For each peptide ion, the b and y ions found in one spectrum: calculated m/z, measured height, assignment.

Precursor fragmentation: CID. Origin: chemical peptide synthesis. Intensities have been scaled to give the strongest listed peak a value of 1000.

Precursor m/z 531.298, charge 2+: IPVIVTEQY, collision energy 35
[182.081 260] [y1]
[310.140 110] [y2]
[423.297 60] [b4]
[439.182 30] [y3]
[522.365 1000] [b5]
[540.230 210] [y4]
[623.413 30] [b6]
[639.298 30] [y5]
[752.455 150] [b7]
[880.514 570] [b8]

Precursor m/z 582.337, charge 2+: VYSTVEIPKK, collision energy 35
[263.139 180] [b2]
[275.208 50] [y2]
[307.697 20] [y5++]
[350.171 80] [b3]
[357.231 40] [y6++]
[372.261 270] [y3]
[407.755 30] [y7++]
[451.219 270] [b4]
[485.345 270] [y4]
[509.284 160] [b9++]
[532.803 350] [y9++]
[550.287 780] [b5]
[614.387 300] [y5]
[679.330 170] [b6]
[713.456 290] [y6]
[792.414 110] [b7]
[814.503 240] [y7]
[889.467 40] [b8]
[901.535 1000] [y8]
[1017.562 80] [b9]
[1064.599 50] [y9]

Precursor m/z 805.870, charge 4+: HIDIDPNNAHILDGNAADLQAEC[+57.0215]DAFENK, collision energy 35
[261.156 60] [y2]
[366.177 10] [b3]
[390.198 140] [y3]
[442.184 30] [y7++]
[479.261 20] [b4]
[490.244 20] [b13+++]
[506.706 30] [y8++]
[537.267 330] [y4]
[542.224 30] [y9++]
[547.266 40] [b15+++]
[564.265 20] [b10++]
[570.945 160] [b16+++]
[594.288 130] [b5]
[606.253 80] [y10++]
[608.304 100] [y5]
[620.807 30] [b11++]
[632.966 50] [b18+++]
[662.796 60] [y11++]
[670.661 180] [b19+++]
[677.349 170] [b12++]
[720.309 20] [y12++]
[723.331 120] [y6]
[734.863 60] [b13++]
[737.026 570] [b21+++]
[755.828 20] [y13++]
[763.373 60] [b14++]
[780.040 110] [b22+++]
[820.395 210] [b15++]
[844.047 20] [y23+++]
[848.368 40] [y15++]
[855.913 260] [b16++]
[871.726 100] [b24+++]
[876.398 120] [y24+++]
[876.878 50] [y16++]
[883.361 260] [y7]
[891.432 350] [b17++]
[895.405 320] [b25+++]
[919.427 20] [b8]
[934.392 90] [y17++]
[944.428 140] [b26+++]
[948.945 1000] [b18++]
[952.435 40] [y26+++]
[987.442 240] [b27+++]
[990.464 20] [b9]
[1005.487 390] [b19++]
[1012.404 330] [y8]
[1047.476 20] [y19++]
[1069.517 460] [b20++]
[1083.441 330] [y9]
[1105.035 110] [b21++]
[1116.005 10] [y20++]
[1169.557 140] [b22++]
[1211.500 100] [y10]
[1307.085 40] [b24++]
[1314.093 20] [y24++]
[1342.604 90] [b25++]

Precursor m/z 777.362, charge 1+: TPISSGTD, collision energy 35
[292.114 50] [y3]
[312.192 430] [b3]
[379.146 50] [y4]
[399.224 860] [b4]
[466.178 990] [y5]
[486.256 380] [b5]
[543.277 590] [b6]
[579.262 340] [y6]
[644.325 1000] [b7]
[676.315 360] [y7]

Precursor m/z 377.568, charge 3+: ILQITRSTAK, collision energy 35
[147.113 20] [y1]
[203.618 10] [y4++]
[227.175 180] [b2]
[332.193 30] [y6++]
[355.234 70] [b3]
[363.237 170] [b6++]
[388.735 120] [y7++]
[406.230 90] [y4]
[452.764 1000] [y8++]
[492.795 220] [b9++]
[509.306 560] [y9++]

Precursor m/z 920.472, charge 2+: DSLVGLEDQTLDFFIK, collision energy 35
[316.150 66] [b3]
[407.265 197] [y3]
[415.219 148] [b4]
[472.240 66] [b5]
[506.279 33] [y8++]
[554.334 262] [y4]
[563.793 33] [y9++]
[585.324 148] [b6]
[628.314 131] [y10++]
[669.361 410] [y5]
[684.856 66] [y11++]
[713.367 49] [y12++]
[714.367 148] [b7]
[762.901 344] [y13++]
[782.445 295] [y6]
[819.443 246] [y14++]
[829.394 115] [b8]
[862.959 115] [y15++]
[883.492 394] [y7]
[957.452 131] [b9]
[1011.551 164] [y8]
[1058.500 115] [b10]
[1126.578 394] [y9]
[1171.584 229] [b11]
[1255.620 705] [y10]
[1286.611 197] [b12]
[1368.705 213] [y11]
[1425.726 1000] [y12]
[1433.679 197] [b13]
[1524.794 66] [y13]
[1580.748 197] [b14]
[1693.832 246] [b15]

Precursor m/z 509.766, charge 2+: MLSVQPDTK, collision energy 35
[245.132 240] [b2]
[248.160 80] [y2]
[332.164 50] [b3]
[387.703 10] [y7++]
[431.232 30] [b4]
[444.245 20] [y8++]
[460.240 210] [y4]
[559.291 120] [b5]
[588.299 150] [y5]
[687.367 90] [y6]
[771.371 90] [b7]
[774.399 1000] [y7]
[872.418 20] [b8]
[887.483 80] [y8]

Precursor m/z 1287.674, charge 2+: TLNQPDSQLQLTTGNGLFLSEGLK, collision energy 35
[446.261 40] [y4]
[457.241 60] [b4]
[533.293 230] [y5]
[646.377 160] [y6]
[669.320 100] [b6]
[756.352 30] [b7]
[793.445 300] [y7]
[884.411 80] [b8]
[906.529 70] [y8]
[953.518 20] [y18++]
[963.551 350] [y9]
[997.495 120] [b9]
[1011.031 10] [y19++]
[1059.557 630] [y20++]
[1077.594 180] [y10]
[1123.587 140] [y21++]
[1125.553 190] [b10]
[1134.615 630] [y11]
[1180.608 220] [y22++]
[1235.663 680] [y12]
[1237.150 390] [y23++]
[1238.638 310] [b11]
[1336.711 1000] [y13]
[1339.685 110] [b12]
[1440.733 80] [b13]
[1449.795 610] [y14]
[1497.754 20] [b14]
[1577.853 410] [y15]
[1611.797 60] [b15]
[1668.819 20] [b16]
[1690.937 260] [y16]
[1781.903 60] [b17]
[1818.996 50] [y17]
[1906.028 100] [y18]
[1928.971 30] [b18]

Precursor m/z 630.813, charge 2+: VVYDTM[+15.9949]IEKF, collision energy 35
[199.144 150] [b2]
[294.181 220] [y2]
[362.207 50] [b3]
[423.224 80] [y3]
[477.234 50] [b4]
[531.744 470] [y8++]
[536.308 80] [y4]
[548.273 150] [b9++]
[578.282 30] [b5]
[581.278 20] [y9++]
[683.343 40] [y5]
[725.317 80] [b6]
[784.391 100] [y6]
[838.401 140] [b7]
[899.418 180] [y7]
[967.444 620] [b8]
[1062.481 1000] [y8]
[1095.539 180] [b9]
[1161.550 20] [y9]

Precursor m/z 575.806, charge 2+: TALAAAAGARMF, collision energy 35
[166.086 40] [y1]
[173.092 20] [b2]
[286.176 50] [b3]
[297.127 350] [y2]
[357.213 80] [b4]
[428.250 1000] [b5]
[433.221 10] [y9++]
[453.228 230] [y3]
[489.763 110] [y10++]
[493.266 200] [b11++]
[499.287 220] [b6]
[524.265 180] [y4]
[525.282 70] [y11++]
[570.325 20] [b7]
[581.286 440] [y5]
[627.346 120] [b8]
[652.324 330] [y6]
[698.383 180] [b9]
[723.361 240] [y7]
[794.398 190] [y8]
[854.484 840] [b10]
[865.435 100] [y9]
[978.519 50] [y10]
[985.525 370] [b11]

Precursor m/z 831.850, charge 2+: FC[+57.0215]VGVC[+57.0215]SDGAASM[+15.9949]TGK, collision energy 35
[305.182 40] [y3]
[308.106 140] [b2]
[369.676 10] [y8++]
[407.175 110] [b3]
[427.190 10] [y9++]
[452.217 70] [y4]
[464.196 70] [b4]
[470.706 10] [y10++]
[539.249 180] [y5]
[550.721 20] [y11++]
[563.265 200] [b5]
[610.286 170] [y6]
[678.300 310] [y14++]
[681.324 50] [y7]
[723.295 110] [b6]
[738.345 250] [y8]
[758.315 60] [y15++]
[810.327 60] [b7]
[853.372 160] [y9]
[925.354 140] [b8]
[940.404 350] [y10]
[982.376 20] [b9]
[1053.413 100] [b10]
[1100.435 1000] [y11]
[1124.450 110] [b11]
[1199.503 130] [y12]
[1211.482 40] [b12]
[1256.525 640] [y13]
[1355.593 310] [y14]
[1358.517 70] [b13]
[1459.565 40] [b14]
[1516.587 20] [b15]